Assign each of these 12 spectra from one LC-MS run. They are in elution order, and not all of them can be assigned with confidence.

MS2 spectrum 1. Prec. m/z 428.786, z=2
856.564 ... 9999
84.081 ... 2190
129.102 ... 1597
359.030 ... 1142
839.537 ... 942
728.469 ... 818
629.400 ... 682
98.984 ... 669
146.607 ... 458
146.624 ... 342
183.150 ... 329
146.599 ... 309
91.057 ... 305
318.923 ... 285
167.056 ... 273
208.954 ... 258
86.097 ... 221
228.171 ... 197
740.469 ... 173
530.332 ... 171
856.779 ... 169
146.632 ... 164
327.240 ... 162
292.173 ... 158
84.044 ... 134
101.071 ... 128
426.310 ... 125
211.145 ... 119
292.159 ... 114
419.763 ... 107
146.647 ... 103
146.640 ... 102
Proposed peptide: KVVERLL
Estimated confidence: 0.50
Alternative assignments: KVVRELL, probability 0.25
The fragments do not clearly separate these candidates.
Matched peaks for the first candidate:
856.564 ... 9999 <prec>
84.081 ... 2190 <imm(K-17)>
129.102 ... 1597 <?>
359.030 ... 1142 <?>
839.537 ... 942 <?>
728.469 ... 818 <y6>
629.400 ... 682 <y5>
98.984 ... 669 <?>
146.607 ... 458 <?>
146.624 ... 342 <?>
183.150 ... 329 <?>
146.599 ... 309 <?>
91.057 ... 305 <?>
318.923 ... 285 <?>
167.056 ... 273 <?>
208.954 ... 258 <?>
86.097 ... 221 <imm(L/I)>
228.171 ... 197 <b2>
740.469 ... 173 <?>
530.332 ... 171 <y4>
856.779 ... 169 <?>
146.632 ... 164 <?>
327.240 ... 162 <b3>
292.173 ... 158 <?>
84.044 ... 134 <imm(E-18)>
101.071 ... 128 <?>
426.310 ... 125 <?>
211.145 ... 119 <b2-17>
292.159 ... 114 <?>
419.763 ... 107 <?>
146.647 ... 103 <?>
146.640 ... 102 <?>

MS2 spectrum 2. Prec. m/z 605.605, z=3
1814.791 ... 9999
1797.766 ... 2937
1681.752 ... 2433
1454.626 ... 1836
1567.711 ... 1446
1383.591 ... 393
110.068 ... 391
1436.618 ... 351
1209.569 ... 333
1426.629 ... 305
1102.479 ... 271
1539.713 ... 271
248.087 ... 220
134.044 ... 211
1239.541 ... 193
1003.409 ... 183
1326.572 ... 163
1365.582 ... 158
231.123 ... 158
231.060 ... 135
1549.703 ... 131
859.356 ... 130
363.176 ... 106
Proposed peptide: DKHGSYEDAVHSGALND
Estimated confidence: 0.99
Modified residues: none; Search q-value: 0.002; Source protein: T-complex protein 1 subunit alpha (TCP1, P17987); Organism: Homo sapiens
Matched peaks:
1814.791 ... 9999 <prec>
1797.766 ... 2937 <?>
1681.752 ... 2433 <b16>
1454.626 ... 1836 <b14>
1567.711 ... 1446 <b15>
1383.591 ... 393 <b13>
110.068 ... 391 <?>
1436.618 ... 351 <b14-18>
1209.569 ... 333 <?>
1426.629 ... 305 <a14>
1102.479 ... 271 <b10>
1539.713 ... 271 <a15>
248.087 ... 220 <y2>
134.044 ... 211 <y1>
1239.541 ... 193 <b11>
1003.409 ... 183 <b9>
1326.572 ... 163 <b12>
1365.582 ... 158 <b13-18>
231.123 ... 158 <?>
231.060 ... 135 <y2-17>
1549.703 ... 131 <b15-18>
859.356 ... 130 <?>
363.176 ... 106 <b3-18>

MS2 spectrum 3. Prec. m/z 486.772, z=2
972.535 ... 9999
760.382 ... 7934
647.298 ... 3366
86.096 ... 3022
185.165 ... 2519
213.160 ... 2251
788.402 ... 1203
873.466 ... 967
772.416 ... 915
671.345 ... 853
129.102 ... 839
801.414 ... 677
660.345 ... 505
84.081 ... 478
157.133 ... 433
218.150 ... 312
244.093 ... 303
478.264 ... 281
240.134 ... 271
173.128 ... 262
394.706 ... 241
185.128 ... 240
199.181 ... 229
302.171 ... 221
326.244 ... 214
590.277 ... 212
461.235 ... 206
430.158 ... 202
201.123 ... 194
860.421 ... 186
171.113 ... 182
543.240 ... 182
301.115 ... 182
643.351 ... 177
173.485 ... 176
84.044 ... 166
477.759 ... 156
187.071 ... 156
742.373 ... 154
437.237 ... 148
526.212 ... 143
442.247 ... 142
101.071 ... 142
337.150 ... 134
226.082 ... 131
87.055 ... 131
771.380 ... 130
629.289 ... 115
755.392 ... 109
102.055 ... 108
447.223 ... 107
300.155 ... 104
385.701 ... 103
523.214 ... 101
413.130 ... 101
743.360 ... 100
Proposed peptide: VLIGENEKA
Estimated confidence: 0.99
Modified residues: none; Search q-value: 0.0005; Source protein: Double-stranded RNA-specific adenosine deaminase (ADAR, P55265); Organism: Homo sapiens
Matched peaks:
972.535 ... 9999 <prec>
760.382 ... 7934 <y7>
647.298 ... 3366 <y6>
86.096 ... 3022 <imm(L/I)>
185.165 ... 2519 <a2>
213.160 ... 2251 <b2>
788.402 ... 1203 <?>
873.466 ... 967 <y8>
772.416 ... 915 <?>
671.345 ... 853 <?>
129.102 ... 839 <?>
801.414 ... 677 <?>
660.345 ... 505 <?>
84.081 ... 478 <imm(K-17)>
157.133 ... 433 <?>
218.150 ... 312 <y2>
244.093 ... 303 <internal-EN>
478.264 ... 281 <?>
240.134 ... 271 <?>
173.128 ... 262 <?>
394.706 ... 241 <?>
185.128 ... 240 <?>
199.181 ... 229 <?>
302.171 ... 221 <?>
326.244 ... 214 <b3>
590.277 ... 212 <y5>
461.235 ... 206 <y4>
430.158 ... 202 <internal-GENE>
201.123 ... 194 <y2-17>
860.421 ... 186 <?>
171.113 ... 182 <internal-IG>
543.240 ... 182 <?>
301.115 ... 182 <internal-GEN>
643.351 ... 177 <?>
173.485 ... 176 <?>
84.044 ... 166 <imm(E-18)>
477.759 ... 156 <?>
187.071 ... 156 <internal-GE>
742.373 ... 154 <y7-18>
437.237 ... 148 <y8^2+>
526.212 ... 143 <?>
442.247 ... 142 <b8^2+>
101.071 ... 142 <?>
337.150 ... 134 <?>
226.082 ... 131 <internal-EN-18>
87.055 ... 131 <imm(N)>
771.380 ... 130 <?>
629.289 ... 115 <y6-18>
755.392 ... 109 <b7>
102.055 ... 108 <imm(E)>
447.223 ... 107 <?>
300.155 ... 104 <internal-IGE>
385.701 ... 103 <?>
523.214 ... 101 <?>
413.130 ... 101 <?>
743.360 ... 100 <y7-17>

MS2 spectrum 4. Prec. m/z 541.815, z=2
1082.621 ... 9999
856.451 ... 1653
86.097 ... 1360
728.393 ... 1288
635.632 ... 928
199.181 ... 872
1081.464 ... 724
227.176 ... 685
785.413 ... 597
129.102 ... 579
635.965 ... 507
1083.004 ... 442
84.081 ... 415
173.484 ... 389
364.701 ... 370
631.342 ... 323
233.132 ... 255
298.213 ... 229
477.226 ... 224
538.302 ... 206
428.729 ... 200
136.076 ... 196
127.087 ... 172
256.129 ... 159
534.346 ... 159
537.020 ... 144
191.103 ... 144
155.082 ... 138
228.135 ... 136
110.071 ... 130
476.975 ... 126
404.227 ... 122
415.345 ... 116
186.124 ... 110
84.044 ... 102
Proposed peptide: LLAGPPGTGKTA
Estimated confidence: 0.90
Modified residues: none; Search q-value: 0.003; Source protein: RuvB-like 1 (RUVBL1, Q9Y265); Organism: Homo sapiens
Matched peaks:
1082.621 ... 9999 <prec>
856.451 ... 1653 <y10>
86.097 ... 1360 <imm(L/I)>
728.393 ... 1288 <y8>
635.632 ... 928 <?>
199.181 ... 872 <a2>
1081.464 ... 724 <?>
227.176 ... 685 <b2>
785.413 ... 597 <y9>
129.102 ... 579 <?>
635.965 ... 507 <?>
1083.004 ... 442 <?>
84.081 ... 415 <imm(K-17)>
173.484 ... 389 <?>
364.701 ... 370 <y8^2+>
631.342 ... 323 <y7>
233.132 ... 255 <?>
298.213 ... 229 <b3>
477.226 ... 224 <?>
538.302 ... 206 <internal-PPGTGK>
428.729 ... 200 <y10^2+>
136.076 ... 196 <?>
127.087 ... 172 <?>
256.129 ... 159 <internal-PGT>
534.346 ... 159 <?>
537.020 ... 144 <?>
191.103 ... 144 <y2>
155.082 ... 138 <?>
228.135 ... 136 <?>
110.071 ... 130 <?>
476.975 ... 126 <?>
404.227 ... 122 <?>
415.345 ... 116 <?>
186.124 ... 110 <?>
84.044 ... 102 <?>

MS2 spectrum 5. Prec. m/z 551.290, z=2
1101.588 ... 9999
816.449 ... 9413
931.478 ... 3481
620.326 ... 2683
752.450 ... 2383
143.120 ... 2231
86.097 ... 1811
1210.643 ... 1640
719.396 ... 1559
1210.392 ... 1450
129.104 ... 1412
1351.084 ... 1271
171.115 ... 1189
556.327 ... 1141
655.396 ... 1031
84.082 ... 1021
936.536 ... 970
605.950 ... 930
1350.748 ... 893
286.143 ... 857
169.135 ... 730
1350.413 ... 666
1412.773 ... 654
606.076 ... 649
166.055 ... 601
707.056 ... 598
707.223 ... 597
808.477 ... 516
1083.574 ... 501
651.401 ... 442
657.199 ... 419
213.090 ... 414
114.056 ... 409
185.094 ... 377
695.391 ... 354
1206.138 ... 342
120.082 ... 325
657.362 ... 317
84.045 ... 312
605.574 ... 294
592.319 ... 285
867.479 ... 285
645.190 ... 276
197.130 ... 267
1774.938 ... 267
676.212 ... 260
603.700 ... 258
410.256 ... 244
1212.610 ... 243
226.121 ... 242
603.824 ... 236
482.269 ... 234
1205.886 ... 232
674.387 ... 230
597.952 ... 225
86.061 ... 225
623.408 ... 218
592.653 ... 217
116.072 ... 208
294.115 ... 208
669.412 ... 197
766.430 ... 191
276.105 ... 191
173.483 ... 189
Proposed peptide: GLDPVGRIQM(ox)
Estimated confidence: 0.99
Modified residues: oxidation on M10; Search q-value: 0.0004; Source protein: Guanine nucleotide-binding protein G(I)/G(S)/G(T) subunit beta-2 (GNB2, P62879); Organism: Homo sapiens
Matched peaks:
1101.588 ... 9999 <prec>
816.449 ... 9413 <y7>
931.478 ... 3481 <y8>
620.326 ... 2683 <y5>
752.450 ... 2383 <y7-64>
143.120 ... 2231 <a2>
86.097 ... 1811 <imm(L/I)>
1210.643 ... 1640 <?>
719.396 ... 1559 <y6>
1210.392 ... 1450 <?>
129.104 ... 1412 <?>
1351.084 ... 1271 <?>
171.115 ... 1189 <b2>
556.327 ... 1141 <y5-64>
655.396 ... 1031 <y6-64>
84.082 ... 1021 <?>
936.536 ... 970 <b9>
605.950 ... 930 <?>
1350.748 ... 893 <?>
286.143 ... 857 <b3>
169.135 ... 730 <internal-PV-28>
1350.413 ... 666 <?>
1412.773 ... 654 <?>
606.076 ... 649 <?>
166.055 ... 601 <y1>
707.056 ... 598 <?>
707.223 ... 597 <?>
808.477 ... 516 <b8>
1083.574 ... 501 <?>
651.401 ... 442 <internal-PVGRIQ>
657.199 ... 419 <?>
213.090 ... 414 <internal-DP>
114.056 ... 409 <?>
185.094 ... 377 <internal-DP-28>
695.391 ... 354 <b7>
1206.138 ... 342 <?>
120.082 ... 325 <?>
657.362 ... 317 <?>
84.045 ... 312 <imm(Q-17)>
605.574 ... 294 <?>
592.319 ... 285 <?>
867.479 ... 285 <y8-64>
645.190 ... 276 <?>
197.130 ... 267 <internal-PV>
1774.938 ... 267 <?>
676.212 ... 260 <?>
603.700 ... 258 <?>
410.256 ... 244 <internal-PVGR>
1212.610 ... 243 <?>
226.121 ... 242 <?>
603.824 ... 236 <?>
482.269 ... 234 <b5>
1205.886 ... 232 <?>
674.387 ... 230 <?>
597.952 ... 225 <?>
86.061 ... 225 <?>
623.408 ... 218 <?>
592.653 ... 217 <?>
116.072 ... 208 <?>
294.115 ... 208 <y2>
669.412 ... 197 <?>
766.430 ... 191 <?>
276.105 ... 191 <y2-18>
173.483 ... 189 <?>

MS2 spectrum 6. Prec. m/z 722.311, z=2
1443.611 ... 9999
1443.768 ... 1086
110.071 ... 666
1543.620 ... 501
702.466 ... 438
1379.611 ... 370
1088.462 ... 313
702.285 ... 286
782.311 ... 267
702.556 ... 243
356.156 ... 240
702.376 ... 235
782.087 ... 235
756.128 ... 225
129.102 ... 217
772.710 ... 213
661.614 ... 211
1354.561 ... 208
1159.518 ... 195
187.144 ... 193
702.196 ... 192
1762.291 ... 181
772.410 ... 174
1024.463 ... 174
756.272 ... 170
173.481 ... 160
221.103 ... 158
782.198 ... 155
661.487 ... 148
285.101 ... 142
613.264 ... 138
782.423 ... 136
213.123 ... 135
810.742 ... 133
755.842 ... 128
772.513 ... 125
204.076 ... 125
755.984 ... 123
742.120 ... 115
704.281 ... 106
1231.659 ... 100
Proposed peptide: HM(ox)WFDNQIHEA
Estimated confidence: 0.90
Modified residues: oxidation on M2; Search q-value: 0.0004
Matched peaks:
1443.611 ... 9999 <prec>
1443.768 ... 1086 <?>
110.071 ... 666 <imm(H)>
1543.620 ... 501 <?>
702.466 ... 438 <?>
1379.611 ... 370 <?>
1088.462 ... 313 <b8>
702.285 ... 286 <?>
782.311 ... 267 <?>
702.556 ... 243 <?>
356.156 ... 240 <y3>
702.376 ... 235 <?>
782.087 ... 235 <?>
756.128 ... 225 <?>
129.102 ... 217 <?>
772.710 ... 213 <?>
661.614 ... 211 <?>
1354.561 ... 208 <b10>
1159.518 ... 195 <y9>
187.144 ... 193 <?>
702.196 ... 192 <?>
1762.291 ... 181 <?>
772.410 ... 174 <?>
1024.463 ... 174 <b8-64>
756.272 ... 170 <?>
173.481 ... 160 <?>
221.103 ... 158 <b2-64>
782.198 ... 155 <?>
661.487 ... 148 <?>
285.101 ... 142 <b2>
613.264 ... 138 <b9^2+>
782.423 ... 136 <?>
213.123 ... 135 <?>
810.742 ... 133 <?>
755.842 ... 128 <?>
772.513 ... 125 <?>
204.076 ... 125 <?>
755.984 ... 123 <?>
742.120 ... 115 <?>
704.281 ... 106 <?>
1231.659 ... 100 <?>

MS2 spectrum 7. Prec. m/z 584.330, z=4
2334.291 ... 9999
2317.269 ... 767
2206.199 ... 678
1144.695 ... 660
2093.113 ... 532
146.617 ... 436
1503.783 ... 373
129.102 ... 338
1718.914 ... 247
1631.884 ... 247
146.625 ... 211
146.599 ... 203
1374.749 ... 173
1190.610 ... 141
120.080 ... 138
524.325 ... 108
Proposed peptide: KLFNLSKEDDVRQYVVRKP
Estimated confidence: 0.90
Modified residues: none; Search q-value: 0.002; Source protein: Small ribosomal subunit protein eS6 (RPS6, P62753); Organism: Homo sapiens
Matched peaks:
2334.291 ... 9999 <prec>
2317.269 ... 767 <?>
2206.199 ... 678 <y18>
1144.695 ... 660 <y9>
2093.113 ... 532 <y17>
146.617 ... 436 <?>
1503.783 ... 373 <y12>
129.102 ... 338 <?>
1718.914 ... 247 <y14>
1631.884 ... 247 <y13>
146.625 ... 211 <?>
146.599 ... 203 <?>
1374.749 ... 173 <y11>
1190.610 ... 141 <b10>
120.080 ... 138 <imm(F)>
524.325 ... 108 <?>

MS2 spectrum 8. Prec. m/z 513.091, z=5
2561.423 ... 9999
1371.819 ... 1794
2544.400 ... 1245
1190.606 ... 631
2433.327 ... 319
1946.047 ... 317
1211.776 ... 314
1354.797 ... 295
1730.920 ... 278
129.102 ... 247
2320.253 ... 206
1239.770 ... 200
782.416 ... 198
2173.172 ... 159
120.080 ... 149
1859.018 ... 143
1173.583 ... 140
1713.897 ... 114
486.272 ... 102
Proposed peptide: KLFNLSKEDDVRQYVVRKPLN
Estimated confidence: 0.90
Modified residues: none; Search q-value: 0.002; Source protein: Small ribosomal subunit protein eS6 (RPS6, P62753); Organism: Homo sapiens
Matched peaks:
2561.423 ... 9999 <prec>
1371.819 ... 1794 <y11>
2544.400 ... 1245 <?>
1190.606 ... 631 <b10>
2433.327 ... 319 <y20>
1946.047 ... 317 <y16>
1211.776 ... 314 <?>
1354.797 ... 295 <y11-17>
1730.920 ... 278 <y14>
129.102 ... 247 <?>
2320.253 ... 206 <y19>
1239.770 ... 200 <?>
782.416 ... 198 <?>
2173.172 ... 159 <y18>
120.080 ... 149 <imm(F)>
1859.018 ... 143 <y15>
1173.583 ... 140 <b10-17>
1713.897 ... 114 <y14-17>
486.272 ... 102 <b4-17>

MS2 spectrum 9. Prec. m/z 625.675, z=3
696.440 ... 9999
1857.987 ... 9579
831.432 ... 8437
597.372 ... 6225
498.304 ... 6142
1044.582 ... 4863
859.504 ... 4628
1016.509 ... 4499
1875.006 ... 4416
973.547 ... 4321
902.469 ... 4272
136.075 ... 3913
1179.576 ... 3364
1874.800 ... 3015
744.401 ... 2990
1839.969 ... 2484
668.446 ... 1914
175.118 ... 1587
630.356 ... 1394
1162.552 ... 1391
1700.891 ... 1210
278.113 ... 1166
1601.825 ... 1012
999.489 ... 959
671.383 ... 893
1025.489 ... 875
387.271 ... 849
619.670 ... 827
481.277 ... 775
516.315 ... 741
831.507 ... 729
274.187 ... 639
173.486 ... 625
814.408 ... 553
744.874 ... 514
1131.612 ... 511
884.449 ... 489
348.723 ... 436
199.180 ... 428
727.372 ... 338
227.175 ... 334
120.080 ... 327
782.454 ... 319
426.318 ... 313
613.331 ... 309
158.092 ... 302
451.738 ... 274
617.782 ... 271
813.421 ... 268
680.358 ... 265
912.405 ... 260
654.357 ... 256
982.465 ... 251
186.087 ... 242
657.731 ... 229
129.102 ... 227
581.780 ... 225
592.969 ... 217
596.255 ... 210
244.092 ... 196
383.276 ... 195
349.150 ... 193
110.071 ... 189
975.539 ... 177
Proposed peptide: RIIDVVYNASNNELVR
Estimated confidence: 0.99
Modified residues: none; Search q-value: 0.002; Source protein: Small ribosomal subunit protein eS8 (RPS8, P62241); Organism: Homo sapiens
Matched peaks:
696.440 ... 9999 <b6>
1857.987 ... 9579 <?>
831.432 ... 8437 <y7>
597.372 ... 6225 <b5>
498.304 ... 6142 <b4>
1044.582 ... 4863 <b9>
859.504 ... 4628 <b7>
1016.509 ... 4499 <y9>
1875.006 ... 4416 <prec>
973.547 ... 4321 <b8>
902.469 ... 4272 <y8>
136.075 ... 3913 <imm(Y)>
1179.576 ... 3364 <y10>
1874.800 ... 3015 <?>
744.401 ... 2990 <y6>
1839.969 ... 2484 <?>
668.446 ... 1914 <a6>
175.118 ... 1587 <y1>
630.356 ... 1394 <y5>
1162.552 ... 1391 <y10-17>
1700.891 ... 1210 <b15>
278.113 ... 1166 <internal-YN>
1601.825 ... 1012 <b14>
999.489 ... 959 <y9-17>
671.383 ... 893 <?>
1025.489 ... 875 <?>
387.271 ... 849 <y3>
619.670 ... 827 <prec-18^3+>
481.277 ... 775 <b4-17>
516.315 ... 741 <y4>
831.507 ... 729 <a7>
274.187 ... 639 <y2>
173.486 ... 625 <?>
814.408 ... 553 <y7-17>
744.874 ... 514 <b13^2+>
1131.612 ... 511 <b10>
884.449 ... 489 <?>
348.723 ... 436 <b6^2+>
199.180 ... 428 <internal-II-28>
727.372 ... 338 <y6-17>
227.175 ... 334 <internal-II>
120.080 ... 327 <?>
782.454 ... 319 <?>
426.318 ... 313 <?>
613.331 ... 309 <y5-17>
158.092 ... 302 <y1-17>
451.738 ... 274 <y8^2+>
617.782 ... 271 <?>
813.421 ... 268 <y7-18>
680.358 ... 265 <b12^2+>
912.405 ... 260 <?>
654.357 ... 256 <?>
982.465 ... 251 <?>
186.087 ... 242 <internal-NA>
657.731 ... 229 <?>
129.102 ... 227 <?>
581.780 ... 225 <y10-17^2+>
592.969 ... 217 <?>
596.255 ... 210 <?>
244.092 ... 196 <internal-NE>
383.276 ... 195 <b3>
349.150 ... 193 <internal-YNA>
110.071 ... 189 <?>
975.539 ... 177 <?>

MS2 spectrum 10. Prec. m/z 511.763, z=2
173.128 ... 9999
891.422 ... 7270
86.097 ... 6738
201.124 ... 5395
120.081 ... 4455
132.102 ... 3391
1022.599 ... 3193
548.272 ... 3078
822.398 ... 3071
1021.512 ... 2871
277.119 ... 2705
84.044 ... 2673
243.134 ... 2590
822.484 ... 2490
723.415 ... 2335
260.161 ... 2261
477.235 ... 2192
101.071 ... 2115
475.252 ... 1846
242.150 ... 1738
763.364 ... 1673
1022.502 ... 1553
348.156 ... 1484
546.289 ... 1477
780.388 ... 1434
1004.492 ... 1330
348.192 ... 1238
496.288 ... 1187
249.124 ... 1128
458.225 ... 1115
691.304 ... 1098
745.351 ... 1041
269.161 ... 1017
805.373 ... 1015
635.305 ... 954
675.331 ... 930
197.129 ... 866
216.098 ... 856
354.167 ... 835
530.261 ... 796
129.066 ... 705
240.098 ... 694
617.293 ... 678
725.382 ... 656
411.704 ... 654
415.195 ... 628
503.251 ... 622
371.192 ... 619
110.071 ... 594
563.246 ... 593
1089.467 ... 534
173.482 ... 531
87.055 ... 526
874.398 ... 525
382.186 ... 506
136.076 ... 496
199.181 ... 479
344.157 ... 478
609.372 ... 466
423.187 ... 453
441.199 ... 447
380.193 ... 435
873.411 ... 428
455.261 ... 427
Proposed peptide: SLFEASQQL
Estimated confidence: 0.99
Modified residues: none; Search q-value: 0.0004; Source protein: Structural maintenance of chromosomes flexible hinge domain-containing protein 1 (SMCHD1, A6NHR9); Organism: Homo sapiens
Matched peaks:
173.128 ... 9999 <a2>
891.422 ... 7270 <b8>
86.097 ... 6738 <imm(L/I)>
201.124 ... 5395 <b2>
120.081 ... 4455 <imm(F)>
132.102 ... 3391 <y1>
1022.599 ... 3193 <?>
548.272 ... 3078 <b5>
822.398 ... 3071 <y7>
1021.512 ... 2871 <?>
277.119 ... 2705 <internal-FE>
84.044 ... 2673 <imm(E-18)>
243.134 ... 2590 <y2-17>
822.484 ... 2490 <?>
723.415 ... 2335 <?>
260.161 ... 2261 <y2>
477.235 ... 2192 <b4>
101.071 ... 2115 <imm(Q)>
475.252 ... 1846 <y4>
242.150 ... 1738 <y2-18>
763.364 ... 1673 <b7>
1022.502 ... 1553 <?>
348.156 ... 1484 <internal-FEA>
546.289 ... 1477 <y5>
780.388 ... 1434 <?>
1004.492 ... 1330 <?>
348.192 ... 1238 <b3>
496.288 ... 1187 <?>
249.124 ... 1128 <internal-FE-28>
458.225 ... 1115 <y4-17>
691.304 ... 1098 <?>
745.351 ... 1041 <b7-18>
269.161 ... 1017 <?>
805.373 ... 1015 <y7-17>
635.305 ... 954 <b6>
675.331 ... 930 <y6>
197.129 ... 866 <?>
216.098 ... 856 <internal-SQ>
354.167 ... 835 <?>
530.261 ... 796 <b5-18>
129.066 ... 705 <?>
240.098 ... 694 <?>
617.293 ... 678 <b6-18>
725.382 ... 656 <?>
411.704 ... 654 <?>
415.195 ... 628 <internal-ASQQ>
503.251 ... 622 <prec-17^2+>
371.192 ... 619 <y3-17>
110.071 ... 594 <?>
563.246 ... 593 <?>
1089.467 ... 534 <?>
173.482 ... 531 <?>
87.055 ... 526 <?>
874.398 ... 525 <b8-17>
382.186 ... 506 <?>
136.076 ... 496 <?>
199.181 ... 479 <?>
344.157 ... 478 <internal-SQQ>
609.372 ... 466 <?>
423.187 ... 453 <?>
441.199 ... 447 <?>
380.193 ... 435 <?>
873.411 ... 428 <b8-18>
455.261 ... 427 <?>
Probably mixed in: SLVNIVQHI/2 at m/z 511.80, with y2 269.161, y4 496.288, y5 609.372, y6 723.415, y7 822.484

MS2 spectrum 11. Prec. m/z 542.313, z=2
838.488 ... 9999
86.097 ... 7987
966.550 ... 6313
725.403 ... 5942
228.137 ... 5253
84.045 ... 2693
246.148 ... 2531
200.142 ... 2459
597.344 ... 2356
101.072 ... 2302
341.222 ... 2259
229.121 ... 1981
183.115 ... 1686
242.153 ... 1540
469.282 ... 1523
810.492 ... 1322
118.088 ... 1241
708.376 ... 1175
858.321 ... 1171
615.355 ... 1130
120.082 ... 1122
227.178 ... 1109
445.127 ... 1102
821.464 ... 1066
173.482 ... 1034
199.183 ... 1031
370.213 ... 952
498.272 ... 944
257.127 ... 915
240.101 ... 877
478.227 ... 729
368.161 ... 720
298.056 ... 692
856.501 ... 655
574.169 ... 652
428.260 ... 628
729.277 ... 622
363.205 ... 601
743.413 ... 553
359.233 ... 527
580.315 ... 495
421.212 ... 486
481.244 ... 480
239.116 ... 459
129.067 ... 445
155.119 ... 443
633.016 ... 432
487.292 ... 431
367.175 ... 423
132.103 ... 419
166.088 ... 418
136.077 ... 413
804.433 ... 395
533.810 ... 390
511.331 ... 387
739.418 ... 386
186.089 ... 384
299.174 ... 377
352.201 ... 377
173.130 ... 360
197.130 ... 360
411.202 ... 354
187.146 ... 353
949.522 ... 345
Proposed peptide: NLLQQQIQV
Estimated confidence: 0.99
Modified residues: none; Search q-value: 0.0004
Matched peaks:
838.488 ... 9999 <b7>
86.097 ... 7987 <imm(L/I)>
966.550 ... 6313 <b8>
725.403 ... 5942 <b6>
228.137 ... 5253 <b2>
84.045 ... 2693 <imm(Q-17)>
246.148 ... 2531 <y2>
200.142 ... 2459 <a2>
597.344 ... 2356 <b5>
101.072 ... 2302 <imm(Q)>
341.222 ... 2259 <b3>
229.121 ... 1981 <y2-17>
183.115 ... 1686 <?>
242.153 ... 1540 <internal-LQ>
469.282 ... 1523 <b4>
810.492 ... 1322 <a7>
118.088 ... 1241 <y1>
708.376 ... 1175 <b6-17>
858.321 ... 1171 <?>
615.355 ... 1130 <y5>
120.082 ... 1122 <?>
227.178 ... 1109 <internal-LL>
445.127 ... 1102 <?>
821.464 ... 1066 <b7-17>
173.482 ... 1034 <?>
199.183 ... 1031 <internal-LL-28>
370.213 ... 952 <internal-LQQ>
498.272 ... 944 <internal-LQQQ>
257.127 ... 915 <internal-QQ>
240.101 ... 877 <?>
478.227 ... 729 <?>
368.161 ... 720 <?>
298.056 ... 692 <?>
856.501 ... 655 <y7>
574.169 ... 652 <?>
428.260 ... 628 <?>
729.277 ... 622 <?>
363.205 ... 601 <?>
743.413 ... 553 <y6>
359.233 ... 527 <y3>
580.315 ... 495 <b5-17>
421.212 ... 486 <?>
481.244 ... 480 <?>
239.116 ... 459 <?>
129.067 ... 445 <?>
155.119 ... 443 <?>
633.016 ... 432 <?>
487.292 ... 431 <y4>
367.175 ... 423 <?>
132.103 ... 419 <?>
166.088 ... 418 <?>
136.077 ... 413 <?>
804.433 ... 395 <?>
533.810 ... 390 <prec-17^2+>
511.331 ... 387 <?>
739.418 ... 386 <?>
186.089 ... 384 <?>
299.174 ... 377 <?>
352.201 ... 377 <?>
173.130 ... 360 <?>
197.130 ... 360 <?>
411.202 ... 354 <?>
187.146 ... 353 <?>
949.522 ... 345 <b8-17>

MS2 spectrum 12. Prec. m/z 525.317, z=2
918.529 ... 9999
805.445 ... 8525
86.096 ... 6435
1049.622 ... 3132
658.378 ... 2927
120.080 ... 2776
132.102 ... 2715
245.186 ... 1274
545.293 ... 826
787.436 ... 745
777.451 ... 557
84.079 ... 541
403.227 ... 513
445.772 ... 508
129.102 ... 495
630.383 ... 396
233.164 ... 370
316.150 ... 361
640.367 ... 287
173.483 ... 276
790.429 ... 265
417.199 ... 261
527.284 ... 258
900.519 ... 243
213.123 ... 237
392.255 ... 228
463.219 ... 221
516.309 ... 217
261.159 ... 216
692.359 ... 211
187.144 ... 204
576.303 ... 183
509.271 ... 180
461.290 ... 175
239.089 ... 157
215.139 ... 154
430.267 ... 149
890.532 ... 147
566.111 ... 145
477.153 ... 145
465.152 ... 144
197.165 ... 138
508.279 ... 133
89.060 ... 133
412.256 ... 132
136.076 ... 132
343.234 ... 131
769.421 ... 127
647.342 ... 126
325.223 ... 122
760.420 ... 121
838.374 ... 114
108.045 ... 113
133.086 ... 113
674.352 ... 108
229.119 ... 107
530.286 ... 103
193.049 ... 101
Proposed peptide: KTLSDIFLL
Estimated confidence: 0.99
Modified residues: none; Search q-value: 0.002; Source protein: Translation initiation factor eIF2 assembly protein (CDC123, O75794); Organism: Homo sapiens
Matched peaks:
918.529 ... 9999 <b8>
805.445 ... 8525 <b7>
86.096 ... 6435 <imm(L/I)>
1049.622 ... 3132 <prec>
658.378 ... 2927 <b6>
120.080 ... 2776 <imm(F)>
132.102 ... 2715 <y1>
245.186 ... 1274 <y2>
545.293 ... 826 <b5>
787.436 ... 745 <b7-18>
777.451 ... 557 <a7>
84.079 ... 541 <?>
403.227 ... 513 <b7^2+>
445.772 ... 508 <?>
129.102 ... 495 <?>
630.383 ... 396 <a6>
233.164 ... 370 <internal-IF-28>
316.150 ... 361 <internal-LSD>
640.367 ... 287 <b6-18>
173.483 ... 276 <?>
790.429 ... 265 <?>
417.199 ... 261 <internal-TLSD>
527.284 ... 258 <b5-18>
900.519 ... 243 <b8-18>
213.123 ... 237 <b2-17>
392.255 ... 228 <y3>
463.219 ... 221 <internal-SDIF>
516.309 ... 217 <prec-18^2+>
261.159 ... 216 <internal-IF>
692.359 ... 211 <?>
187.144 ... 204 <internal-TL-28>
576.303 ... 183 <?>
509.271 ... 180 <?>
461.290 ... 175 <?>
239.089 ... 157 <?>
215.139 ... 154 <internal-TL>
430.267 ... 149 <b4>
890.532 ... 147 <a8>
566.111 ... 145 <?>
477.153 ... 145 <?>
465.152 ... 144 <?>
197.165 ... 138 <?>
508.279 ... 133 <?>
89.060 ... 133 <?>
412.256 ... 132 <b4-18>
136.076 ... 132 <?>
343.234 ... 131 <b3>
769.421 ... 127 <?>
647.342 ... 126 <?>
325.223 ... 122 <b3-18>
760.420 ... 121 <?>
838.374 ... 114 <?>
108.045 ... 113 <?>
133.086 ... 113 <?>
674.352 ... 108 <?>
229.119 ... 107 <internal-DI>
530.286 ... 103 <?>
193.049 ... 101 <?>

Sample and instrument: Sample: Homo sapiens. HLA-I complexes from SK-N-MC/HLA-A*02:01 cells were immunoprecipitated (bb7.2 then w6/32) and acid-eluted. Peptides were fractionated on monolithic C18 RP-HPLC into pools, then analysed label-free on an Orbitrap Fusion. Experimental condition: run type: fraction series; strain: SK-N-MC expressing HLA-A*02:01; material: cells; health: Ewing sarcoma; treatment: untreated; extract: HLA class I peptides (bb7.2 immunoprecipitation); fraction: 2. The spectra come from peptides that were not subjected to protease digestion. Acquired on Orbitrap Fusion.